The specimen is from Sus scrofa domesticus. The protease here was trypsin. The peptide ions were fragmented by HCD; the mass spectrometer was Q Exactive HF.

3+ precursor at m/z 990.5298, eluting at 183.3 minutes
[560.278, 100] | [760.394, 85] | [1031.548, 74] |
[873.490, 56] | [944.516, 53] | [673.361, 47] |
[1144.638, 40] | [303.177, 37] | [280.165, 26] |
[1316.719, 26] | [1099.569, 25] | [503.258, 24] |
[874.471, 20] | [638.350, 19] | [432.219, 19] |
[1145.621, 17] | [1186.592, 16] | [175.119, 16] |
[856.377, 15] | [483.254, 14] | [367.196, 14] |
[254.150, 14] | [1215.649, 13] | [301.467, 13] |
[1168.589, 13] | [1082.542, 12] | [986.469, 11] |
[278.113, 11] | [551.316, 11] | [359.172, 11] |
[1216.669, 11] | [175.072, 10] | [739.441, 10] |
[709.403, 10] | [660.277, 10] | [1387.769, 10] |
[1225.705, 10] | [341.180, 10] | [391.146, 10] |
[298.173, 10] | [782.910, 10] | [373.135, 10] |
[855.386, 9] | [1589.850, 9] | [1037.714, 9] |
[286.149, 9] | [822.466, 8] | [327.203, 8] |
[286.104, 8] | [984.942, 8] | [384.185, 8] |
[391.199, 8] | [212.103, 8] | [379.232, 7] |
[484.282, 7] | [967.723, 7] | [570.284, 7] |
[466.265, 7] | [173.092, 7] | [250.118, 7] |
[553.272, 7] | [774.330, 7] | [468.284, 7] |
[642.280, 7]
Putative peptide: SSESPTANVLLSPLSVATALSALSLGAEQR
Match confidence: 0.99
Modified residues: none
Bonds covered: 20 of 29
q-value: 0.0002
Measured neutral mass: 2968.568 Da
Stretches of unproven order: E3-S4, P5-A7, V9-L10, P13-V16, T18-A19
Explained peaks: 560.278 = y5, 760.394 = y7, 1031.548 = y10, 873.490 = y8, 944.516 = y9, 673.361 = y6, 1144.638 = y11, 303.177 = y2, 1316.719 = y13, 1099.569 = b11, 503.258 = y4, 432.219 = y3, 1186.592 = b12, 175.119 = y1, 856.377 = b9-NH3, 483.254 = internal PTANV, 1168.589 = b12-H2O, 1082.542 = b11-NH3, 986.469 = b10, 175.072 = b2, 660.277 = b7, 1387.769 = y14, 391.146 = b4, 373.135 = b4-H2O, 855.386 = b9-H2O, 286.149 = y2-NH3, 327.203 = internal NVL, 286.104 = b3-H2O, 384.185 = internal PTAN, 173.092 = internal TA, 774.330 = b8, 468.284 = internal PLSVA, 642.280 = b7-H2O